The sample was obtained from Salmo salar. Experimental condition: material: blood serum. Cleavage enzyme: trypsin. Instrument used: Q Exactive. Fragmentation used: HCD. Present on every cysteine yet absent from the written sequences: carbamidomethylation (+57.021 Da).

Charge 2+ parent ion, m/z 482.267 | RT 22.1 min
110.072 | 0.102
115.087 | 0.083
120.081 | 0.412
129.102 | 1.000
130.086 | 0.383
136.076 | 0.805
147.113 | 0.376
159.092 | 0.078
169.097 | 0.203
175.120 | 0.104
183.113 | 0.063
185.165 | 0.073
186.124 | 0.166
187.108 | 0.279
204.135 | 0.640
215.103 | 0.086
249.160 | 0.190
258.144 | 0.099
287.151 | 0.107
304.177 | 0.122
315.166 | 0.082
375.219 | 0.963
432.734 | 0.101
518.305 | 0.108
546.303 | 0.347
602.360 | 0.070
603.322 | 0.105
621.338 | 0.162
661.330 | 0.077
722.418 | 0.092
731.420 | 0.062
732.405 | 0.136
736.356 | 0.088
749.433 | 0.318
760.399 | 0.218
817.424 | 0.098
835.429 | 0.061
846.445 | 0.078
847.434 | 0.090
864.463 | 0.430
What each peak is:
120.08  imm F
129.10  y1-18
130.09  y1-17
147.11  y1
186.12  y2-18
187.11  a2
204.14  y2
215.10  b2
304.18  int FR
315.17  y3-18
375.22  y6^2
432.73  y7^2
546.30  int FRLE
602.36  y5
731.42  y6-18
732.41  y6-17
749.43  y6
760.40  b6
817.42  b7
846.45  y7-18
847.43  y7-17
864.46  y7
Suggested sequence: VDFRLEGK
Match probability: 0.99
Formula: C43H70N12O13 | Bond coverage: 5 of 7 | Organism: Salmo salar | Order not shown by the fragments: R4-E6